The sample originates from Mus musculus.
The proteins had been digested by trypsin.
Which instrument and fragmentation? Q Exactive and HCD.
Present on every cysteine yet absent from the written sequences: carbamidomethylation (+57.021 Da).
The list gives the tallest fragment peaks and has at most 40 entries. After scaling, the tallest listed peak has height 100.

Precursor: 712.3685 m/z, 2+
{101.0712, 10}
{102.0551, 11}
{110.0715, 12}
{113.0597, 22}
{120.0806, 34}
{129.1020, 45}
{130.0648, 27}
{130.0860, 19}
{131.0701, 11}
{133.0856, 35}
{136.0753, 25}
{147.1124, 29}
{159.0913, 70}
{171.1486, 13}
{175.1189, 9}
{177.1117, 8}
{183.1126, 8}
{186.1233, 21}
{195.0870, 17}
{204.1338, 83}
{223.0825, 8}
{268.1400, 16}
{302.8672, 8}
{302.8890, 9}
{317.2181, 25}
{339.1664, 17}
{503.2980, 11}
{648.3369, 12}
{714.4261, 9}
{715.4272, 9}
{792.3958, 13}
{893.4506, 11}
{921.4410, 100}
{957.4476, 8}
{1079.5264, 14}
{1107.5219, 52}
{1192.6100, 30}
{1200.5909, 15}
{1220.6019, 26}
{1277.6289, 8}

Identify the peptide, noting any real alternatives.
(pyro)-QRPEQGLEWIGK, near certain, 99%

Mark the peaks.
[(921.4410, "b8"), (204.1338, "y2"), (159.0913, "imm. W"), (1107.5219, "b9"), (129.1020, "y1-H2O"), (1192.6100, "a10"), (147.1124, "y1"), (1220.6019, "b10"), (317.2181, "y3"), (186.1233, "y2-H2O"), (130.0860, "y1-NH3"), (268.1400, "b2"), (1079.5264, "a9"), (792.3958, "b7"), (648.3369, "y11-NH3(2+)"), (102.0551, "imm. E"), (503.2980, "y4"), (893.4506, "a8"), (101.0712, "imm. Q"), (1277.6289, "b11")]

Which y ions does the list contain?
y1, y2, y3 and y4.